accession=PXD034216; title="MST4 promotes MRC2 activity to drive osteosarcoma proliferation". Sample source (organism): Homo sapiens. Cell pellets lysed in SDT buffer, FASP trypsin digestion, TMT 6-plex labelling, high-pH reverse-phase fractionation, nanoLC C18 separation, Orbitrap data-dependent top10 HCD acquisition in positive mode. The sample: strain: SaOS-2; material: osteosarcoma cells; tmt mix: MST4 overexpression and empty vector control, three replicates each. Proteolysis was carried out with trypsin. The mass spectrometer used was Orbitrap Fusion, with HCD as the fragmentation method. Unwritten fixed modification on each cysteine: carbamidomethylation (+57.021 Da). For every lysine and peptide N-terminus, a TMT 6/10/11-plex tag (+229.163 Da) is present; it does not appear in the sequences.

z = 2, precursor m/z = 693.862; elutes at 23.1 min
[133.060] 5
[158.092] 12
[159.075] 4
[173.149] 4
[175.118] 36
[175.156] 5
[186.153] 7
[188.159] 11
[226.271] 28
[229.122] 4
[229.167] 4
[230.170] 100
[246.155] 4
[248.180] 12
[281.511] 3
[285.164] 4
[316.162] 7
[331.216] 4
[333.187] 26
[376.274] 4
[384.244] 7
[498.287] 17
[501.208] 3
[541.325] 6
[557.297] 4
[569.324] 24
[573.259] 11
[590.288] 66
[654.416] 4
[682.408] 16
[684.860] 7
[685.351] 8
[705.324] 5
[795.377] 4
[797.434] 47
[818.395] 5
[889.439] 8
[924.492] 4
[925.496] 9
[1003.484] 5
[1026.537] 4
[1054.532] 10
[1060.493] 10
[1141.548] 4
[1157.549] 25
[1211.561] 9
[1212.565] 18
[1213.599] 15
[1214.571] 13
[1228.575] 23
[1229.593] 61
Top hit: PGNALDQESAR (0.99)
Explained intensity: 63%
Source protein: Exosome complex exonuclease RRP44 (DIS3, Q9Y2L1)
Residues: 515-525
Protein's organism: Homo sapiens
Neutral mass: 1385.709 Da
Stretches of unproven order: none
Annotated peaks: intact tag at 230.170 | y5 at 590.288 | b6 at 797.434 | y1 at 175.118 | y3 at 333.187 | b4 at 569.324 | b3 at 498.287 | b5 at 682.408 | y1-NH3 at 158.092 | y5-NH3 at 573.259 | b8 at 1054.532 | y10 at 1060.493 | b7 at 925.496 | parent-NH3 2+ at 685.351 | y8 at 889.439 | y3-NH3 at 316.162 | b2 at 384.244 | parent-H2O 2+ at 684.860 | a4 at 541.325 | y9 at 1003.484 | y6 at 705.324 | y7 at 818.395 | a5 at 654.416 | a8 at 1026.537 | b9 at 1141.548 | int. SA at 159.075 | y2 at 246.155